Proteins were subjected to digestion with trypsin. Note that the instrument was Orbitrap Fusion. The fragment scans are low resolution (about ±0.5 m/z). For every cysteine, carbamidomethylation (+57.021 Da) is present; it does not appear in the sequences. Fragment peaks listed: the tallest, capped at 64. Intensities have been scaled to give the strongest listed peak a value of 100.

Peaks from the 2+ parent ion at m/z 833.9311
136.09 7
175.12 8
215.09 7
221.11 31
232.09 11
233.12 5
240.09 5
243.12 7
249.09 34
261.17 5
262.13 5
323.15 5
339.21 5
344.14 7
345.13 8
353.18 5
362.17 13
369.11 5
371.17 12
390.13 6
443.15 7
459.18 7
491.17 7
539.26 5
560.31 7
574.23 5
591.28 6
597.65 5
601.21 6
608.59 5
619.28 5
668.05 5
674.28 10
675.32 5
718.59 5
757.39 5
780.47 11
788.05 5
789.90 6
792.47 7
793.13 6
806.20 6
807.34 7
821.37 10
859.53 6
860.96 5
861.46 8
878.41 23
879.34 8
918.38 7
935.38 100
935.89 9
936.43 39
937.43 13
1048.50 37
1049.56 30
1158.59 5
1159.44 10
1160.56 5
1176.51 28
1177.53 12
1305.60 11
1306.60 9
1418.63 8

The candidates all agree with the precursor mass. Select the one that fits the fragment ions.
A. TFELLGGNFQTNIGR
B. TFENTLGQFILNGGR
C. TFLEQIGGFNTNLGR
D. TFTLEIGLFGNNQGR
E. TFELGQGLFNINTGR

C, namely TFLEQIGGFNTNLGR. Matched b and y ions: 10 for A, 4 for B, 18 for C, 5 for D and 9 for E.

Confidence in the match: 99%
Marked peaks:
y1 175.12
y2 232.09
y3 345.13
y4 459.18
y5 560.31
y6 674.28
y7 821.37
y8 878.41
y9 935.38
y10 1048.50
y11 1176.51
y12 1305.60
b2 249.09
b3 362.17
b4 491.17
b5 619.28
y2-NH3 215.09
y8-NH3 861.46
y9-NH3 918.38
y11-H2O 1158.59
y11-NH3 1159.44
b3-H2O 344.14
b5-H2O 601.21
a2 221.11
a5 591.28
y13 or b13-NH3 1418.63
y6 M+1 675.32
y8 M+1 879.34
y10 M+1 1049.56
y11-NH3 M+1 1160.56
y11 M+1 1177.53
y12 M+1 1306.60